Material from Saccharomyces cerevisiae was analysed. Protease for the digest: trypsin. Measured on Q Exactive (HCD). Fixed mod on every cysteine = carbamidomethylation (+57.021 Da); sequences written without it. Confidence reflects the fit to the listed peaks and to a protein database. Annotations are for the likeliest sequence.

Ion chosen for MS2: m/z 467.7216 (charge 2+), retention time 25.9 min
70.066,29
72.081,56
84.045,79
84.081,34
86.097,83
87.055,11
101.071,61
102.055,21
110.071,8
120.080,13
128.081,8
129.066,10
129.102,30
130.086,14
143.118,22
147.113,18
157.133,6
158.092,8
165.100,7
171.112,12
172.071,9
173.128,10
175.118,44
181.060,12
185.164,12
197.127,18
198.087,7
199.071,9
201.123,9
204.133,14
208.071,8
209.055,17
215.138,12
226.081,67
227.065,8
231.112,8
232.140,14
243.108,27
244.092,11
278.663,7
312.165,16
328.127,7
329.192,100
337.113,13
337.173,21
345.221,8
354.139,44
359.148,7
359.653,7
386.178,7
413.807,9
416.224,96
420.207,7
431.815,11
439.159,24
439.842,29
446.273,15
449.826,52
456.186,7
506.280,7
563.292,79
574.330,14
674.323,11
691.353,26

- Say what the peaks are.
  175.118  y1 +R
232.140  y2 +G
329.192  y3 +P
416.224  y4 +S
563.292  y5 +F
691.353  y6 +Q
244.092  b2 +EN
158.092  y1-NH3
312.165  y3-NH3
674.323  y6-NH3
337.173  y6-H2O²⁺
226.081  b2-H2O
227.065  b2-NH3
354.139  b3-H2O
102.055  a1
243.108  int. NQ
70.066  immonium P
84.045  immonium E-H2O
87.055  immonium N
101.071  immonium Q
120.080  immonium F

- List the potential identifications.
  ENQFSPGR
Reliability: 99%

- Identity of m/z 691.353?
  m/z 691.353 corresponds to y6, i.e. the last 6 residues (QFSPGR), charge 1+.

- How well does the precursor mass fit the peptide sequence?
  Taking 467.7225 as the calculated m/z, the error equals -1.9 ppm.

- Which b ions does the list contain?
  b2.